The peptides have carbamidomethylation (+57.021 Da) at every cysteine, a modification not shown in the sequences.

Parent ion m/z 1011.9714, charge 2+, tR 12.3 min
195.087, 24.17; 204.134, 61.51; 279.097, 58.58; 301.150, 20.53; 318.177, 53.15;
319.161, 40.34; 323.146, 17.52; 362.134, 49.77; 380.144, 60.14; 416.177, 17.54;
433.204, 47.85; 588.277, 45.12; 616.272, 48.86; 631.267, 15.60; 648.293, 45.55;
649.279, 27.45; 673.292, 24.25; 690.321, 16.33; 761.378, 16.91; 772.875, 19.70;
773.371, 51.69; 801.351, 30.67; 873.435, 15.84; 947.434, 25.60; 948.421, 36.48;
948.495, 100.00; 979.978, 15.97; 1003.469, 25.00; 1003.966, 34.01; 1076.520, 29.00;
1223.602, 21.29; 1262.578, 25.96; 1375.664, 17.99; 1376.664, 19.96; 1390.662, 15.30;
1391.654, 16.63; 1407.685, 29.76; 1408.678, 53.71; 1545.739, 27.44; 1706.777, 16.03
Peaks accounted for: y2 (204.134); y3 (318.177); y4 (433.204); y6 (648.293); y7 (761.378); y9 (947.434); y13 (1407.685); y14^2+ (772.875); b2 (279.097); b3 (380.144); b5 (616.272); b6 (673.292); b7 (801.351); b8 (948.421); b9 (1076.520); b11 (1262.578); b12 (1375.664); y3-NH3 (301.150); y4-NH3 (416.177); y6-NH3 (631.267); y13-NH3 (1390.662); b3-H2O (362.134); a5 (588.277); precursor-NH3^2+ (1003.469); internal HG (195.087); internal HGQ (323.146); precursor-NH3^2+ iso1 (1003.966); b12 iso1 (1376.664); y13-NH3 iso1 (1391.654)
Peptide: YDTVHGQFKGEISQDNGK (confidence 0.90)
Calculated mass: 2021.9443 Da; Error: -7.9 ppm; Explained intensity: 71%; Bond coverage: 13 of 17; Protein match: Glyceraldehyde-3-phosphate dehydrogenase (Cthe_0137, A3DBP9); Location: 48-65

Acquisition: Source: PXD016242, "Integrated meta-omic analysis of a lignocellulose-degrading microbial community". The sample: organism: SEM1b microbial consortium (Ruminiclostridium thermocellum, Coprothermobacter proteolyticus, Methanothermobacter thermautotrophicus and others); material: cells from culture; medium: spruce cellulose medium; time: 13 h. enzyme=trypsin. Recorded with HCD fragmentation (instrument: Q Exactive).